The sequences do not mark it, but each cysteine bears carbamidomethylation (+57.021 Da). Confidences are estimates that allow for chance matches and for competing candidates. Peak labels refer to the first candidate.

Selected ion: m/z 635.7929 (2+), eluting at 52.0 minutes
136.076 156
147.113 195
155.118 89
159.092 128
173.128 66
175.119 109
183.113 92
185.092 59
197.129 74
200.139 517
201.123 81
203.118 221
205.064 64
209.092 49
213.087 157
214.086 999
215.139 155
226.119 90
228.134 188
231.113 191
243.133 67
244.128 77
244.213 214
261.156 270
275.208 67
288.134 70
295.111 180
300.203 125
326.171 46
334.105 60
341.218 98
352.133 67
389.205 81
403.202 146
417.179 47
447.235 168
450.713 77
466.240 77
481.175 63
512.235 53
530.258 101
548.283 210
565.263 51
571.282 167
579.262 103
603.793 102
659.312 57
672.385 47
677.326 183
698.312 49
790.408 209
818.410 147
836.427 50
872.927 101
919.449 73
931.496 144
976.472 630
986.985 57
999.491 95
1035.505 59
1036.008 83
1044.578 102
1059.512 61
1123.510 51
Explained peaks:
| m/z | ion |
|---|---|
| 147.11 | y1 |
| 261.16 | y2 |
| 447.24 | y3 |
| 548.28 | y4 |
| 677.33 | y5 |
| 790.41 | y6 |
| 919.45 | y7 |
| 976.47 | y8 |
| 1123.51 | y9 |
| 295.11 | b2 |
| 352.13 | b3 |
| 481.18 | b4 |
| 244.13 | y2-NH3 |
| 659.31 | y5-H2O |
| 1059.51 | y9-CH4SO |
| 231.11 | b2-CH4SO |
| 288.13 | b3-CH4SO |
| 417.18 | b4-CH4SO |
| 530.26 | b5-CH4SO |
| 603.79 | prec-CH4SO++ |
| 334.11 | M(+15.99)GE internal |
| 159.09 | immonium W |
Peptide call: FM(+15.99)GEIETWNK
Assignment confidence: 99%
Could also be: none in contention
Chemical formula: C57H83N13O18S
Backbone bonds with an ion: 9 of 9
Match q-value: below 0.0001
From protein: Probable threonine--tRNA ligase, cytoplasmic (EHI_103730, C4LVL5)
Protein positions: 465-474
Organism: Entamoeba histolytica
Order not fixed by the main ion series: none
Probably co-isolated: REDVAPHVYAIADGAYR (3+, m/z 634.99): y1 175.12, y4 466.24, b5 571.28, y8 836.43, y9 999.49

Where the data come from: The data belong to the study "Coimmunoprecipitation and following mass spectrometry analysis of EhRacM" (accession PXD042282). This sample is of Entamoeba histolytica HM-1:IMSS origin. The sample: strain: HM-1:IMSS; material: trophozoites; genotype: HA-EhRacM overexpression; treatment: DSP crosslinking; medium: BIS medium; extract: anti-HA co-immunoprecipitation eluate. Digestion of the proteins employed trypsin. The peptides were measured on Orbitrap Fusion Lumos.